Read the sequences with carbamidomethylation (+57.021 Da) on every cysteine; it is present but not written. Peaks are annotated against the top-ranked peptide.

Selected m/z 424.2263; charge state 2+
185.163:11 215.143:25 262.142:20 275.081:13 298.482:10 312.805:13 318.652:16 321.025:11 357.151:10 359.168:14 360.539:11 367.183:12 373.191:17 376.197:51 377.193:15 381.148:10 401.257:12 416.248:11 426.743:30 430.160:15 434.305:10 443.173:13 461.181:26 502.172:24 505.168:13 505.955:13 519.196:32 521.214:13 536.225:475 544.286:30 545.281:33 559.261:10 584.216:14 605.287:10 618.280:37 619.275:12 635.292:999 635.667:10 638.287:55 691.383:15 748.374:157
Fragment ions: 376.197: y_3 +NSR, 536.225: y_4 +C, 635.292: y_5 +V, 748.374: y_6 +I, 359.168: y_3-NH3, 519.196: y_4-NH3, 185.163: a_2, 275.081: int(CN), 373.191: int(IVC), 461.181: int(VCNS)
Rank 1: VIVCNSR
Confidence in the match: 0.99
Lower-ranked matches: none
Formula: C34H62N12O11S; Explained intensity: 77%; Bonds covered: 4 of 6; Taxon: Ovis aries; Measured neutral mass: 846.438 Da; Order not fixed by the main ion series: N5-R7

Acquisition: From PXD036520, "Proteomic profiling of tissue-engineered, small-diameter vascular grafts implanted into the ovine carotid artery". Sample from Ovis aries. Enzymatic digestion was performed using trypsin. Analysis was carried out on timsTOF Pro.